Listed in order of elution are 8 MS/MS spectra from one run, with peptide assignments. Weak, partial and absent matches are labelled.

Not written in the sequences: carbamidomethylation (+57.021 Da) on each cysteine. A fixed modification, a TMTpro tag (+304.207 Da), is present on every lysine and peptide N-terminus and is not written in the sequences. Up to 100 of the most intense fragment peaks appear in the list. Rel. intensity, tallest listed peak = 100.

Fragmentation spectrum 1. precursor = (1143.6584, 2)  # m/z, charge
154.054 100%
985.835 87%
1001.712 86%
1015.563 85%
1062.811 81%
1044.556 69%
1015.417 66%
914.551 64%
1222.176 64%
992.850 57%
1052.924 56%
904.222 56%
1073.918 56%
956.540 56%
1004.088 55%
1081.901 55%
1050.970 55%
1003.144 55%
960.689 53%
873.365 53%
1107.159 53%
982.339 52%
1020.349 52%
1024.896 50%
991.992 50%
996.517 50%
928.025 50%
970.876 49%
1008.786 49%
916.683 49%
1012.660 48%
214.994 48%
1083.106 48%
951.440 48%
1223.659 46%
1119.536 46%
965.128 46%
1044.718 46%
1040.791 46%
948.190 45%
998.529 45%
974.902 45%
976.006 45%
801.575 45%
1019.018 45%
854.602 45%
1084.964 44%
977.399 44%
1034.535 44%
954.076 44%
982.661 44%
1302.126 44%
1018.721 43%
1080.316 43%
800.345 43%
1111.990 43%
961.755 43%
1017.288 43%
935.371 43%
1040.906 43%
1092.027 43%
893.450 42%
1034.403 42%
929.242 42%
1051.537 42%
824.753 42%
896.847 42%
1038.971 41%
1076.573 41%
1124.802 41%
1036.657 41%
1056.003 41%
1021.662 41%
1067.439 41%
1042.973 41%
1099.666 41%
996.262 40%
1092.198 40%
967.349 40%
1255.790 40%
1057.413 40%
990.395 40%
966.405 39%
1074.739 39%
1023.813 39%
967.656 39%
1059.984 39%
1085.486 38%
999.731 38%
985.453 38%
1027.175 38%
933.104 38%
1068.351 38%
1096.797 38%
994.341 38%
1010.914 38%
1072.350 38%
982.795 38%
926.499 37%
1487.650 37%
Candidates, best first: no confident match

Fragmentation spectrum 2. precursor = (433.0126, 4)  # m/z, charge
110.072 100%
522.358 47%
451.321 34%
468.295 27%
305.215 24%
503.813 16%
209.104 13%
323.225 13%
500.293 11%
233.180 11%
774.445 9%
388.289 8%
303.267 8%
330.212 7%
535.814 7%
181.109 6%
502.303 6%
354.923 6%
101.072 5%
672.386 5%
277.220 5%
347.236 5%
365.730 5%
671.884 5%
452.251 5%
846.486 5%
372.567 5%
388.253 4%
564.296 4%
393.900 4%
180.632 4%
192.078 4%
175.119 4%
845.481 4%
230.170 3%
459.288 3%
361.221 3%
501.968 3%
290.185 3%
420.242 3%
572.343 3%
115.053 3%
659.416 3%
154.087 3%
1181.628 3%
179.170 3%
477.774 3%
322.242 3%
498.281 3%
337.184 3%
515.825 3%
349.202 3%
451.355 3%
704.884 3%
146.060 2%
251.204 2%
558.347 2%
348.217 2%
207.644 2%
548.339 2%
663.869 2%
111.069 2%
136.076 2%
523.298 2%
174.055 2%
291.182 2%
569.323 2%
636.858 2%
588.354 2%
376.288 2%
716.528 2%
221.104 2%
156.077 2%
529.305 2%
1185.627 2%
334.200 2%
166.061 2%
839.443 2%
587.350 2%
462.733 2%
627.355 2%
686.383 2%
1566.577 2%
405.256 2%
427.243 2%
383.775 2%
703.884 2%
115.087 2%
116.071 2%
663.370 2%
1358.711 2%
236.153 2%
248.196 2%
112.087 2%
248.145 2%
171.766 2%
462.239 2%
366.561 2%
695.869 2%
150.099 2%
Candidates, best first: no confident match

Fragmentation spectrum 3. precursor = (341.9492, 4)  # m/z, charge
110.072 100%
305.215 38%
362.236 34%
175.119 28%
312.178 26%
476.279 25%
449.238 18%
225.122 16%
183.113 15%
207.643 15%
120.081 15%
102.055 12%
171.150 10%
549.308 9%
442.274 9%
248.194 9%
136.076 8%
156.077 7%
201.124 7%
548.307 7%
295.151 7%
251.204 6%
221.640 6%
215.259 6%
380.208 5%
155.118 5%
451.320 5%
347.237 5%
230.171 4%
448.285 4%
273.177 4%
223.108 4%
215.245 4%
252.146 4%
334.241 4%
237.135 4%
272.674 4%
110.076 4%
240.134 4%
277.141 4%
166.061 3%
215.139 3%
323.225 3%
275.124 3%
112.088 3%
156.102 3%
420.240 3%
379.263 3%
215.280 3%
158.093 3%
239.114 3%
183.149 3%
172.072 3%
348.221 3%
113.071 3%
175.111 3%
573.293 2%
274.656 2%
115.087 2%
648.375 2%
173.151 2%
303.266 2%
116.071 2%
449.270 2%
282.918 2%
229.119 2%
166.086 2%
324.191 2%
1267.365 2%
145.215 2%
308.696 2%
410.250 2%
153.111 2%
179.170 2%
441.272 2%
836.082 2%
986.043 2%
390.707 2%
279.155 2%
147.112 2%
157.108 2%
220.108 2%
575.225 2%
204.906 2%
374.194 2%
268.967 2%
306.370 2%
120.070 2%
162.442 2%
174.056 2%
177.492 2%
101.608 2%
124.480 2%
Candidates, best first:
* GNLEVVHHR [probable]
PTMs: only the fixed ones
Assignments: imm(H) = 110.072 | cleaved tag = 305.215 | b1 = 362.236 | y1 = 175.119 | y2 = 312.178 | b2 = 476.279 | y3 = 449.238 | y3²⁺ = 225.122 | imm(E) = 102.055 | int EV-CO = 201.124 | y4 = 548.307 | y2-NH3 = 295.151 | a2 = 448.285 | a1 = 334.241 | int VH = 237.135 | int HH = 275.124 | imm(R-NH3) = 112.088 | y1-NH3 = 158.093 | y4²⁺ = 274.656 | int EV = 229.119 | y5²⁺ = 324.191 | int LEVV = 441.272 | y1-H2O = 157.108 | int VHH = 374.194

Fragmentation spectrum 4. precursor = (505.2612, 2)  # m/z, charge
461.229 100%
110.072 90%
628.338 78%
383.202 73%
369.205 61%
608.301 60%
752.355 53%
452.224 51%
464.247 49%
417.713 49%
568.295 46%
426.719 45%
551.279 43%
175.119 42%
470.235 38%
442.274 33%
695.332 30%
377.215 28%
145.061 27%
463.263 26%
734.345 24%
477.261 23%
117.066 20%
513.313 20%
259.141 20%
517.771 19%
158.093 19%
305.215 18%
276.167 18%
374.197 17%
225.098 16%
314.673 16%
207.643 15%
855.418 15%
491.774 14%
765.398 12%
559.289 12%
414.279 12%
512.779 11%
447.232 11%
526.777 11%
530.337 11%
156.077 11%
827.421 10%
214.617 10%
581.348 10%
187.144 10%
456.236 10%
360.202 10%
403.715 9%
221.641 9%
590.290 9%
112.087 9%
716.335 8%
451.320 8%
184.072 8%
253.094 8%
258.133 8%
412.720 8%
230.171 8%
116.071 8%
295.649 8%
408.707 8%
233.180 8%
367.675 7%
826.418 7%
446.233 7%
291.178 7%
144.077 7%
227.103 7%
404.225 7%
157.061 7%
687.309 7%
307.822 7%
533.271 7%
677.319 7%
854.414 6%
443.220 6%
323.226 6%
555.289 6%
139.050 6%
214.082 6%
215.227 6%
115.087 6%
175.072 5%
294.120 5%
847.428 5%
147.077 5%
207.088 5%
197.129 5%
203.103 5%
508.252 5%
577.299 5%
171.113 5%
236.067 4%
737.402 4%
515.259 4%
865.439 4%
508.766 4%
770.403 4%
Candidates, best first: no confident match

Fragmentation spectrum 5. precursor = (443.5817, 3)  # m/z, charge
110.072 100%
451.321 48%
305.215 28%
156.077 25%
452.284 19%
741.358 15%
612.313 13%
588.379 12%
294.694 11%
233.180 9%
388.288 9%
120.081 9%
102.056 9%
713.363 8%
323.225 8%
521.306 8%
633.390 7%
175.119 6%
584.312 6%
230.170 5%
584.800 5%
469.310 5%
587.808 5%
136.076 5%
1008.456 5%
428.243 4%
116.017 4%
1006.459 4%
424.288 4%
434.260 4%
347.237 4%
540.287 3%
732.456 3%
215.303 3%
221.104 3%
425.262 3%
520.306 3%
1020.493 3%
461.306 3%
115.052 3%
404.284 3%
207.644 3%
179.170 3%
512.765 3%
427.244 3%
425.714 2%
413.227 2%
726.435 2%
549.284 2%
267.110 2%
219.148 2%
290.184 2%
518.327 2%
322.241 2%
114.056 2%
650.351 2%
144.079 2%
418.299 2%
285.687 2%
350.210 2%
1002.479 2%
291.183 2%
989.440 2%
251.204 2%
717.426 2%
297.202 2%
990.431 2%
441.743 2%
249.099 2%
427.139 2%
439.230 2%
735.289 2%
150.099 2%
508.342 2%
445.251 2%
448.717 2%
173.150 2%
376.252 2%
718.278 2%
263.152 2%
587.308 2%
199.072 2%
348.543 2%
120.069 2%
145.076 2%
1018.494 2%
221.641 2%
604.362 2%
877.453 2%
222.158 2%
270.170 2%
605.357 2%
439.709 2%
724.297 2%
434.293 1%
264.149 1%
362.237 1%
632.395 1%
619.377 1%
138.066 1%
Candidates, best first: no peptide assigned

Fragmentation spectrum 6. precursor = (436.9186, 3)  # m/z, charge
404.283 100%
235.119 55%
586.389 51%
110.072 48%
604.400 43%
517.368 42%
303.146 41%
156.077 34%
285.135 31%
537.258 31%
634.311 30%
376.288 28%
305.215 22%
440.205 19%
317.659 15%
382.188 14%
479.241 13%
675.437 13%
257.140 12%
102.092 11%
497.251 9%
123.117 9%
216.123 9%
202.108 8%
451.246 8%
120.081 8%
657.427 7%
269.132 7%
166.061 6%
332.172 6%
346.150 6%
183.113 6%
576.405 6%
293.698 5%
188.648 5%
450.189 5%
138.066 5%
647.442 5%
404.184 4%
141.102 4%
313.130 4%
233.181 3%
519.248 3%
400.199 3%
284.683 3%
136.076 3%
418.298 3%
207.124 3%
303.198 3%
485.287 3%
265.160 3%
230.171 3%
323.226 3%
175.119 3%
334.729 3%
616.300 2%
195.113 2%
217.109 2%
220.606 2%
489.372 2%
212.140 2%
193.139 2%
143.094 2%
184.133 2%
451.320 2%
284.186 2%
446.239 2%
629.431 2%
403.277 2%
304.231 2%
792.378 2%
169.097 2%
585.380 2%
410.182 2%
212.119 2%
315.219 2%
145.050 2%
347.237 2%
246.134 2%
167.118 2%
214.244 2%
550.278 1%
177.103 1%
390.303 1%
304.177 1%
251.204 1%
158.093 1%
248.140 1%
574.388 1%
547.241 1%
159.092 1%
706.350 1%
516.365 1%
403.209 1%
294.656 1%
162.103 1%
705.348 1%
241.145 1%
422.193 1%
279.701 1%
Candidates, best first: unassigned

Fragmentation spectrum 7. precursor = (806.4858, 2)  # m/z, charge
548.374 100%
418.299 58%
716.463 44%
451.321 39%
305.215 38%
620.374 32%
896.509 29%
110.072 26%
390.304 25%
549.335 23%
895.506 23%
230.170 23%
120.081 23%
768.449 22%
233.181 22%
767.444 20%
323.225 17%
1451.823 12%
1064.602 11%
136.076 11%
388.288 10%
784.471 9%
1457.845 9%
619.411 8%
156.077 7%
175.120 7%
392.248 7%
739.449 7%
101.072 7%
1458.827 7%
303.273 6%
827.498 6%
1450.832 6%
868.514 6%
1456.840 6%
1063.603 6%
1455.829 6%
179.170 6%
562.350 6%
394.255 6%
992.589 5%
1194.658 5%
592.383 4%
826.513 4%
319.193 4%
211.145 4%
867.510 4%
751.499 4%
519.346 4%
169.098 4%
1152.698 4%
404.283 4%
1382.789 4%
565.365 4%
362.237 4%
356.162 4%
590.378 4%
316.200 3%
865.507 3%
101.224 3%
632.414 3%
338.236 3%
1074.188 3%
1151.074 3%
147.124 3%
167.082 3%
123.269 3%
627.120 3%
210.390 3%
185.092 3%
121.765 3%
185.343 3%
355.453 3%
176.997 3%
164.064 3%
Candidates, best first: not identified

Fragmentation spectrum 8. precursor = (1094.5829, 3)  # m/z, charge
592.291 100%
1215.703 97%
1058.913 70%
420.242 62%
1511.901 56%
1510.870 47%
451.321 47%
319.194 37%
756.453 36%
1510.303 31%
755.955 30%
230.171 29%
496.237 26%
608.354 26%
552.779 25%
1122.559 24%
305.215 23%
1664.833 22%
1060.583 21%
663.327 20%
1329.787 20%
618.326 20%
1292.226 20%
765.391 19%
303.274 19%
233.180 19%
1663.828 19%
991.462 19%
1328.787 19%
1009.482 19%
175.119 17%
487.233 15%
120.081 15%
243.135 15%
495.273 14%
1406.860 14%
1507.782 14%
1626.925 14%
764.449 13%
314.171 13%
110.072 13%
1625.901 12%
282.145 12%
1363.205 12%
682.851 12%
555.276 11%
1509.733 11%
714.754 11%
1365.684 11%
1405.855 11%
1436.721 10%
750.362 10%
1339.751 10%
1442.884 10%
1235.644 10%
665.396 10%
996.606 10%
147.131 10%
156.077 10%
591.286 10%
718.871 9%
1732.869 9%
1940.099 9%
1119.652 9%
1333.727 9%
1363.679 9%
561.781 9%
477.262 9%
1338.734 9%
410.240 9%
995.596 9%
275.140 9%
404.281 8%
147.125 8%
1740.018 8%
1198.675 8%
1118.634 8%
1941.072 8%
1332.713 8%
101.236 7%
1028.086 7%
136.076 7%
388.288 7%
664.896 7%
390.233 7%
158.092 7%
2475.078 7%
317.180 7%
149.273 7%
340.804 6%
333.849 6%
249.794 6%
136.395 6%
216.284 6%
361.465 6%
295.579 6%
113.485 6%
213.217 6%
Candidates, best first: not identified

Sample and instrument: The sample derives from Homo sapiens. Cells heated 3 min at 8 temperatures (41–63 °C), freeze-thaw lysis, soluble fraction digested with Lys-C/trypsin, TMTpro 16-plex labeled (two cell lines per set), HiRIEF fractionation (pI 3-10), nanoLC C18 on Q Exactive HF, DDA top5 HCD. Sample conditions: material: cells; health: childhood B cell precursor acute lymphoblastic leukemia; extract: soluble protein after heat treatment; fraction: 55. Cleavage enzyme: trypsin. Spectra were acquired by HCD fragmentation; the instrument was Q Exactive HF.